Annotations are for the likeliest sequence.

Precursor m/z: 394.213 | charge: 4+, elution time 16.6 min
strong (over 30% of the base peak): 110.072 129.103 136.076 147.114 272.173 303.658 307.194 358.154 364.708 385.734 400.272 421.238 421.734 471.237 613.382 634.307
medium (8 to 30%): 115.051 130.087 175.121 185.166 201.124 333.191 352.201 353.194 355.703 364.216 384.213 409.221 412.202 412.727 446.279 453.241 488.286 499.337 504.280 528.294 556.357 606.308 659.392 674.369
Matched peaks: 175.121 y1 +R; 272.173 y2 +P; 400.272 y3 +K; 499.337 y4 +V; 556.357 y5 +G; 613.382 y6 +G; 307.194 y6 2+; 364.216 y7 2+ +N; 421.238 y9 2+ +GG; 358.154 b3 +GYH; 471.237 b4 +L; 634.307 b5 +Y; 355.703 y7-NH3 2+; 384.213 y8-NH3 2+; 412.727 y9-NH3 2+; 606.308 a5; 115.051 internal-GG; 110.072 imm H; 136.076 imm Y
Best hit: GYHLYVGGNGGVKPR
Confidence in the match: 0.99
Could also be: none found
Modifications: none
Formula: C71H108N22O19
Calculated mass: 1572.8161 Da
Intensity explained: 52%
Backbone bonds with an ion: 11 of 14
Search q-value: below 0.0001
Protein match: Sulfite reductase (NADPH) (DEACI_1836, A0A8S0VWS6)
Residues: 223-237
Protein's organism: Acididesulfobacillus acetoxydans
Residues whose order the peaks leave open: G1-H3

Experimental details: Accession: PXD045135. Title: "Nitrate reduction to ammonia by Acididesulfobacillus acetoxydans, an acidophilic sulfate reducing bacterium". The sample was taken from Acididesulfobacillus acetoxydans. Experimental condition: strain: DSM 29876; material: cells; medium: anoxic basal medium with glycerol and yeast extract; time: mid-exponential phase; treatment: nitrate as electron acceptor (20 mM nitrate). Proteins were cut into peptides with trypsin. Instrument = Orbitrap Exploris 480; fragmentation = HCD.